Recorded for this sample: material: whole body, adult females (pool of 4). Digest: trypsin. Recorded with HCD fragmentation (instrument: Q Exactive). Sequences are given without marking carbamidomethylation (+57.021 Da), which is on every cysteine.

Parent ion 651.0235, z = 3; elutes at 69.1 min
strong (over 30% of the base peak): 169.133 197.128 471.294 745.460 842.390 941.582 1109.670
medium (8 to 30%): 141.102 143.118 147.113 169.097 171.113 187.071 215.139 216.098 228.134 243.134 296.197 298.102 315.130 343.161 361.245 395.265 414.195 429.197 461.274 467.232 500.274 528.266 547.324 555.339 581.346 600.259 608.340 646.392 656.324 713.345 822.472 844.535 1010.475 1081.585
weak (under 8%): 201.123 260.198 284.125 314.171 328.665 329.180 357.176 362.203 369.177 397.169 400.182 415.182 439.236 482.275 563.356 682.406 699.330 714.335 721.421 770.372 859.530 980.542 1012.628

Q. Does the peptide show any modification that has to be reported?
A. No modification to report.

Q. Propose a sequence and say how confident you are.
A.
1) LEADVQGEPAPVVVWTLK 0.99

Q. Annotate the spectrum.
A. 141.102 [int. PA-CO], 147.113 [y1], 169.097 [int. PA], 169.133 [int. PV-CO], 187.071 [int. AD], 197.128 [int. PV], 215.139 [a2], 228.134 [int. VQ], 243.134 [b2], 260.198 [y2], 284.125 [int. GEP], 296.197 [int. PVV], 314.171 [b3], 315.130 [int. QGE], 343.161 [int. DVQ], 361.245 [y3], 395.265 [int. PVVV], 414.195 [int. ADVQ], 415.182 [int. EADV], 429.197 [b4], 471.294 [y8(2+)], 500.274 [a5], 528.266 [b5], 547.324 [y4], 555.339 [y10(2+)], 563.356 [int. PAPVVV], 581.346 [int. PVVVW], 646.392 [y5], 656.324 [b6], 713.345 [b7], 745.460 [y6], 842.390 [b8], 844.535 [y7], 941.582 [y8], 1010.475 [b10], 1109.670 [y10]
Probable co-eluting peptide: AVNDLGEAVTSATLFVQSK (3+, m/z 650.68): 171.113 [b2], 362.203 [y3], 400.182 [b4], 461.274 [y4], 608.340 [y5], 699.330 [b7], 721.421 [y6], 770.372 [b8], 822.472 [y7], 980.542 [y9], 1081.585 [y10]